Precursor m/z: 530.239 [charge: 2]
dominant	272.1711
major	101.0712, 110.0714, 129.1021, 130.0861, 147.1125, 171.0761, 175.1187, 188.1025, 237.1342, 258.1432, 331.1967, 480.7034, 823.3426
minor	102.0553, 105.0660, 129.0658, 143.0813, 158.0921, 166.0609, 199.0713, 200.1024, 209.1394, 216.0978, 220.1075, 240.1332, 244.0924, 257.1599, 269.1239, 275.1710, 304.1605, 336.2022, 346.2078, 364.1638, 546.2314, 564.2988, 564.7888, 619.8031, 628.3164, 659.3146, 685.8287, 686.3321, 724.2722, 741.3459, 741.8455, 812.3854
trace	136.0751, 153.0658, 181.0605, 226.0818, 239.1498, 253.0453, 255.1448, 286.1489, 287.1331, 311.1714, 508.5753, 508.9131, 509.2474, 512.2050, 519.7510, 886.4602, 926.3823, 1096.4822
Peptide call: VHVC[Carbamidomethyl]AEC[Carbamidomethyl]GK
Match confidence: 99%
Mods: carbamidomethylation on C4 and carbamidomethylation on C7
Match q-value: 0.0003
Measured neutral mass: 1058.463 Da
Ion assignments: 102.0553 = imm(E) | 110.0714 = imm(H) | 129.1021 = y1-H2O | 130.0861 = y1-NH3 | 147.1125 = y1 | 209.1394 = a2 | 237.1342 = b2 | 336.2022 = b3 | 364.1638 = y3 | 480.7034 = y8^2 | 546.2314 = y5-H2O | 724.2722 = y6 | 823.3426 = y7

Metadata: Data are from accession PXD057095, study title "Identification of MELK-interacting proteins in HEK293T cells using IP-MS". The sample analysed here came from Homo sapiens. Experimental condition: strain: HEK293T; material: cell lysate; extract: anti-FLAG immunoprecipitate, 3×FLAG peptide eluate; time: 48 h after transfection. The digest was prepared with trypsin. MS instrument: Q Exactive HF | fragmentation: HCD.